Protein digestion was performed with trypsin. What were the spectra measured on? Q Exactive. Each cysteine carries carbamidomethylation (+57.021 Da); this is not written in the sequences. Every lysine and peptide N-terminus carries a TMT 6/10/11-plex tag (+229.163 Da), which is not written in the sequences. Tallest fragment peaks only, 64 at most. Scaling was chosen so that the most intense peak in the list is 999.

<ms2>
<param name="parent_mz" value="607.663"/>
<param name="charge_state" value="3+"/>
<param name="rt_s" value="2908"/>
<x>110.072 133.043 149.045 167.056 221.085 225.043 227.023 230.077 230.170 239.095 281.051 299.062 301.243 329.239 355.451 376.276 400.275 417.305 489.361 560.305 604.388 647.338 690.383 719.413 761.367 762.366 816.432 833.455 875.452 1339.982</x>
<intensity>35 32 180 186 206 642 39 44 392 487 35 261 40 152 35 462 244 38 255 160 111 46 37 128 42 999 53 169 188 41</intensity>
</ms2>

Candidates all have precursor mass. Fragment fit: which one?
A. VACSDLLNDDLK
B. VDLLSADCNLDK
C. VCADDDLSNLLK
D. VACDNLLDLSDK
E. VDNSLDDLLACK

The answer is VACSDLLNDDLK, option A. How many b and y ions does each candidate match? 11 for A, 3 for B, 4 for C, 4 for D and 2 for E.

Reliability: 0.99
Fragment matches: 762.37 b5 | 376.28 y1 | 230.17 tag ion | 489.36 y2 | 400.28 b2 | 875.45 b6 | 833.46 y5 | 560.31 b3 | 329.24 b1 | 719.41 y4 | 604.39 y3 | 816.43 y5-NH3 | 647.34 b4 | 230.08 ND internal | 301.24 a1 | 133.04 imm C(cam)